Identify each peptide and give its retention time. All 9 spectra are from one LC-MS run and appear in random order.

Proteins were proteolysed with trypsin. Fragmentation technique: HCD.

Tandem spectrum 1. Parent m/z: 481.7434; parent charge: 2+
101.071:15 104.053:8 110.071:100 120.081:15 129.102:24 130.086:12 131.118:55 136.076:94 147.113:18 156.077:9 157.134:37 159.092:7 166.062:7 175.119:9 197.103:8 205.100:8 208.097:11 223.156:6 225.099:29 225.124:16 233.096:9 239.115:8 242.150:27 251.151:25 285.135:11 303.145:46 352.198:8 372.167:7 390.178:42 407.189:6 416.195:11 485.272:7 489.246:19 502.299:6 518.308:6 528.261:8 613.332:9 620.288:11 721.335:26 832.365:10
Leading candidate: LQTMVSHF
Assignment confidence: 99%
Other contenders: -
Interpreted peaks:
101.071 15 Imm-Q
104.053 8 Imm-M
110.071 100 Imm-H
120.081 15 Imm-F
129.102 24 ?
130.086 12 ?
131.118 55 ?
136.076 94 ?
147.113 18 ?
156.077 9 ?
157.134 37 ?
159.092 7 ?
166.062 7 ?
175.119 9 ?
197.103 8 internal SH-28
205.100 8 internal TM-28
208.097 11 ?
223.156 6 ?
225.099 29 internal SH
225.124 16 b2-17
233.096 9 internal TM
239.115 8 ?
242.150 27 b2
251.151 25 ?
285.135 11 y2-18
303.145 46 y2
352.198 8 ?
372.167 7 y3-18
390.178 42 y3
407.189 6 ?
416.195 11 y7-18^2
485.272 7 ?
489.246 19 y4
502.299 6 ?
518.308 6 ?
528.261 8 ?
613.332 9 ?
620.288 11 y5
721.335 26 y6
832.365 10 y7-17
Eluted at 28.0 min

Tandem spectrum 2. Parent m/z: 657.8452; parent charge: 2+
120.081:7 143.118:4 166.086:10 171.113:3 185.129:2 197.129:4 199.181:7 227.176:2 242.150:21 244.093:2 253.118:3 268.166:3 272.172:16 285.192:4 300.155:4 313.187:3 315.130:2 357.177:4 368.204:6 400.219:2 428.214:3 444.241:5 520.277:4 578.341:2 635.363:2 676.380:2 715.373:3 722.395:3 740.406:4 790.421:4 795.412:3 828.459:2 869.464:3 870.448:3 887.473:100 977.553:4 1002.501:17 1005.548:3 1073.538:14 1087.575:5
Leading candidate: AGLADPNRPIGSF
Assignment confidence: 99%
Other contenders: -
Interpreted peaks:
120.081 7 Imm-F
143.118 4 internal GL-28
166.086 10 y1
171.113 3 internal GL
185.129 2 internal LA
197.129 4 ?
199.181 7 ?
227.176 2 ?
242.150 21 b3
244.093 2 ?
253.118 3 y2
268.166 3 internal PIG
272.172 16 ?
285.192 4 a4
300.155 4 internal LAD
313.187 3 b4
315.130 2 ?
357.177 4 internal GLAD
368.204 6 internal PNR
400.219 2 a5
428.214 3 b5
444.241 5 y8^2
520.277 4 y5
578.341 2 internal PNRPI
635.363 2 internal PNRPIG
676.380 2 y6
715.373 3 ?
722.395 3 ?
740.406 4 ?
790.421 4 y7
795.412 3 b8
828.459 2 ?
869.464 3 y8-18
870.448 3 y8-17
887.473 100 y8
977.553 4 a10
1002.501 17 y9
1005.548 3 b10
1073.538 14 y10
1087.575 5 ?
Eluted at 36.8 min

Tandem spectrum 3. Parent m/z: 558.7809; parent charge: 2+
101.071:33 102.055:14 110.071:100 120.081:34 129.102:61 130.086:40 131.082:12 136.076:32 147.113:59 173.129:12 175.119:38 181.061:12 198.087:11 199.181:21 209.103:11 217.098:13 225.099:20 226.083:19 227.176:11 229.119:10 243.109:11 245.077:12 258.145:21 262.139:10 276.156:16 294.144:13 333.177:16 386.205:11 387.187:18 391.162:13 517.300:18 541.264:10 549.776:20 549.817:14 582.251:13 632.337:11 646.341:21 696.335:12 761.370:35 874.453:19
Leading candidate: QNLDELQEK
Assignment confidence: 99%
Other contenders: -
Interpreted peaks:
101.071 33 a1
102.055 14 Imm-E
110.071 100 ?
120.081 34 ?
129.102 61 y1-18
130.086 40 y1-17
131.082 12 ?
136.076 32 ?
147.113 59 y1
173.129 12 ?
175.119 38 ?
181.061 12 ?
198.087 11 ?
199.181 21 ?
209.103 11 ?
217.098 13 ?
225.099 20 b2-18
226.083 19 b2-17
227.176 11 ?
229.119 10 internal LD
243.109 11 b2
245.077 12 internal DE
258.145 21 y2-18
262.139 10 ?
276.156 16 y2
294.144 13 ?
333.177 16 ?
386.205 11 y3-18
387.187 18 y3-17
391.162 13 ?
517.300 18 y4
541.264 10 ?
549.776 20 prec-18^2
549.817 14 ?
582.251 13 b5-18
632.337 11 ?
646.341 21 y5
696.335 12 ?
761.370 35 y6
874.453 19 y7
Eluted at 15.3 min

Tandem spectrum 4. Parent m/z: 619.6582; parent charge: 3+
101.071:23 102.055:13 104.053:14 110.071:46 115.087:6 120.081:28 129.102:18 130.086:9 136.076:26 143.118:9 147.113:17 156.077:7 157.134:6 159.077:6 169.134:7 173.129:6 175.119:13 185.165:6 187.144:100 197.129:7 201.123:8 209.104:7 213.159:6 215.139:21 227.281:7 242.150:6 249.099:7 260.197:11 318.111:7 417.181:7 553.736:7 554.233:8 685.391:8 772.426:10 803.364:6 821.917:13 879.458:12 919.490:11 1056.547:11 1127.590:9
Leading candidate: TIVDMAVAHFSPVNDLK
Assignment confidence: 99%
Other contenders: -
Interpreted peaks:
101.071 23 ?
102.055 13 ?
104.053 14 Imm-M
110.071 46 Imm-H
115.087 6 ?
120.081 28 Imm-F
129.102 18 y1-18
130.086 9 y1-17
136.076 26 ?
143.118 9 ?
147.113 17 y1
156.077 7 ?
157.134 6 ?
159.077 6 ?
169.134 7 ?
173.129 6 ?
175.119 13 ?
185.165 6 internal IV-28
187.144 100 a2
197.129 7 b2-18
201.123 8 ?
209.104 7 internal AH
213.159 6 internal IV
215.139 21 b2
227.281 7 ?
242.150 6 internal AVA
249.099 7 ?
260.197 11 y2
318.111 7 internal DMA
417.181 7 internal VDMA
553.736 7 ?
554.233 8 ?
685.391 8 y6
772.426 10 y7
803.364 6 ?
821.917 13 y15^2
879.458 12 ?
919.490 11 y8
1056.547 11 y9
1127.590 9 y10
Eluted at 59.8 min

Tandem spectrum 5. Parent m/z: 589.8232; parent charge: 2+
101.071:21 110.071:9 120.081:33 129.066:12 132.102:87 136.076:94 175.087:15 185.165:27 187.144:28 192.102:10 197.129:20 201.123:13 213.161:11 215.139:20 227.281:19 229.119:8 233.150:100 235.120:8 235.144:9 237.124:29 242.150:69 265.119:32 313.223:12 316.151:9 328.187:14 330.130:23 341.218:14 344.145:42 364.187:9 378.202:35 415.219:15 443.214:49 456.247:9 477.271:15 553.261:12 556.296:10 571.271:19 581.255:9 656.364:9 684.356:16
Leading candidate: GALVDDIVYTI
Assignment confidence: 90%
Other contenders: -
Interpreted peaks:
101.071 21 a2
110.071 9 ?
120.081 33 ?
129.066 12 b2
132.102 87 y1
136.076 94 Imm-Y
175.087 15 ?
185.165 27 internal LV-28
187.144 28 ?
192.102 10 ?
197.129 20 ?
201.123 13 internal DI-28
213.161 11 internal LV
215.139 20 y2-18
227.281 19 ?
229.119 8 internal DI
233.150 100 y2
235.120 8 ?
235.144 9 ?
237.124 29 internal YT-28
242.150 69 b3
265.119 32 internal YT
313.223 12 a4
316.151 9 ?
328.187 14 internal LVD
330.130 23 internal VDD
341.218 14 b4
344.145 42 internal DDI
364.187 9 internal VYT
378.202 35 y3-18
415.219 15 ?
443.214 49 internal LVDD
456.247 9 b5
477.271 15 y4-18
553.261 12 b6-18
556.296 10 ?
571.271 19 b6
581.255 9 ?
656.364 9 a7
684.356 16 b7
Eluted at 74.8 min

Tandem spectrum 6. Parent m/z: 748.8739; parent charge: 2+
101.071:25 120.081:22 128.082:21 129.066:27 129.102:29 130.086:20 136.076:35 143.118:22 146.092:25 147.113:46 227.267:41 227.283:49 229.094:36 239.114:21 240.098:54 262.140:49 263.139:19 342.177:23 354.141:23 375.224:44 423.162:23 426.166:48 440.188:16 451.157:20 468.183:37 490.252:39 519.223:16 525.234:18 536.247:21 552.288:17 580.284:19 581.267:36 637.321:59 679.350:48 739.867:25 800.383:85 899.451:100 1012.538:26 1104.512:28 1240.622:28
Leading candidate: QQNNIVYFDLDK
Assignment confidence: 99%
Other contenders: -
Interpreted peaks:
101.071 25 a1
120.081 22 Imm-F
128.082 21 ?
129.066 27 ?
129.102 29 y1-18
130.086 20 y1-17
136.076 35 Imm-Y
143.118 22 ?
146.092 25 ?
147.113 46 y1
227.267 41 ?
227.283 49 ?
229.094 36 internal NN
239.114 21 b2-18
240.098 54 b2-17
262.140 49 y2
263.139 19 internal VY
342.177 23 internal NNI
354.141 23 b3-17
375.224 44 y3
423.162 23 ?
426.166 48 internal YFD
440.188 16 ?
451.157 20 ?
468.183 37 b4-17
490.252 39 y4
519.223 16 ?
525.234 18 internal VYFD
536.247 21 ?
552.288 17 ?
580.284 19 b5-18
581.267 36 b5-17
637.321 59 y5
679.350 48 b6-18
739.867 25 prec-18^2
800.383 85 y6
899.451 100 y7
1012.538 26 y8
1104.512 28 b9-18
1240.622 28 y10
Eluted at 44.7 min

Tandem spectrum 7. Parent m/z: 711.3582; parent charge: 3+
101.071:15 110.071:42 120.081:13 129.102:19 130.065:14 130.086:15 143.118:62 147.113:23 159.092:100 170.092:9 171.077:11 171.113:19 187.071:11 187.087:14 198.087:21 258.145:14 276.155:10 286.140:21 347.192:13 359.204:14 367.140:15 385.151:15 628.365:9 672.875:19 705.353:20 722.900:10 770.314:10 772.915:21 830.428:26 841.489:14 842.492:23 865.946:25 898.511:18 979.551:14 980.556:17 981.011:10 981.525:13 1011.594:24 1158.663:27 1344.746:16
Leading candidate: QSWADAEWFLNRPALAEK
Assignment confidence: 99%
Other contenders: -
Interpreted peaks:
101.071 15 a1
110.071 42 ?
120.081 13 Imm-F
129.102 19 y1-18
130.065 14 ?
130.086 15 y1-17
143.118 62 ?
147.113 23 y1
159.092 100 Imm-W
170.092 9 ?
171.077 11 ?
171.113 19 ?
187.071 11 internal AD
187.087 14 ?
198.087 21 b2-18
258.145 14 y2-18
276.155 10 y2
286.140 21 ?
347.192 13 y3
359.204 14 ?
367.140 15 ?
385.151 15 b3-17
628.365 9 y6
672.875 19 y11^2
705.353 20 prec-18^3
722.900 10 ?
770.314 10 b7-18
772.915 21 y13^2
830.428 26 y14^2
841.489 14 ?
842.492 23 ?
865.946 25 y15^2
898.511 18 y8
979.551 14 ?
980.556 17 ?
981.011 10 ?
981.525 13 ?
1011.594 24 y9
1158.663 27 y10
1344.746 16 y11
Eluted at 58.7 min

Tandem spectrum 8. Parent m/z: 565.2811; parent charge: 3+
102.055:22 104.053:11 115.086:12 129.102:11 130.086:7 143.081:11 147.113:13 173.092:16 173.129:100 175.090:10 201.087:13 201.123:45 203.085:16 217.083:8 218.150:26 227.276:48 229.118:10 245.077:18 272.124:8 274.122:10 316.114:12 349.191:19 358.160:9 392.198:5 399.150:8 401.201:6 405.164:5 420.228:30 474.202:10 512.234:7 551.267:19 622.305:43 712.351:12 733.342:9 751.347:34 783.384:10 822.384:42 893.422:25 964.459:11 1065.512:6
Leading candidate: SLLDEATAAAEAMAMAK
Assignment confidence: 90%
Other contenders: -
Interpreted peaks:
102.055 22 Imm-E
104.053 11 Imm-M
115.086 12 internal AA-28
129.102 11 y1-18
130.086 7 y1-17
143.081 11 internal AA
147.113 13 y1
173.092 16 internal AT
173.129 100 a2
175.090 10 internal AM-28
201.087 13 internal EA
201.123 45 b2
203.085 16 internal AM
217.083 8 internal DE-28
218.150 26 y2
227.276 48 ?
229.118 10 internal LD
245.077 18 internal DE
272.124 8 internal AAE
274.122 10 internal AMA
316.114 12 internal DEA
349.191 19 y3
358.160 9 internal LDE
392.198 5 ?
399.150 8 ?
401.201 6 ?
405.164 5 internal AMAM
420.228 30 y4
474.202 10 ?
512.234 7 ?
551.267 19 y5
622.305 43 y6
712.351 12 b7-18
733.342 9 y7-18
751.347 34 y7
783.384 10 b8-18
822.384 42 y8
893.422 25 y9
964.459 11 y10
1065.512 6 y11
Eluted at 78.2 min

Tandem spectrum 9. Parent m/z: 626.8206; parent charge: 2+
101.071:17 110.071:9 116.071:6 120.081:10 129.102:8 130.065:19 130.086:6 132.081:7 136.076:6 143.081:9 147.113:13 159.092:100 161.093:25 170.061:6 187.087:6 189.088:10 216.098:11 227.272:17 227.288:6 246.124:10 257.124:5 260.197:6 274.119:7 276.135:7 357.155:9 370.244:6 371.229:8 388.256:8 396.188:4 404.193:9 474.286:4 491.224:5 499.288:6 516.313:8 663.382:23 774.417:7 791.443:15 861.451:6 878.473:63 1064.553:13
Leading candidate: TSWSQFQQLK
Assignment confidence: 99%
Other contenders: -
Interpreted peaks:
101.071 17 Imm-Q
110.071 9 ?
116.071 6 ?
120.081 10 Imm-F
129.102 8 y1-18
130.065 19 ?
130.086 6 y1-17
132.081 7 ?
136.076 6 ?
143.081 9 ?
147.113 13 y1
159.092 100 Imm-W
161.093 25 a2
170.061 6 ?
187.087 6 ?
189.088 10 b2
216.098 11 internal SQ
227.272 17 ?
227.288 6 ?
246.124 10 internal SW-28
257.124 5 internal QQ
260.197 6 y2
274.119 7 internal SW
276.135 7 internal QF
357.155 9 b3-18
370.244 6 y3-18
371.229 8 y3-17
388.256 8 y3
396.188 4 ?
404.193 9 internal QFQ
474.286 4 ?
491.224 5 internal SQFQ
499.288 6 y4-17
516.313 8 y4
663.382 23 y5
774.417 7 y6-17
791.443 15 y6
861.451 6 y7-17
878.473 63 y7
1064.553 13 y8
Eluted at 33.9 min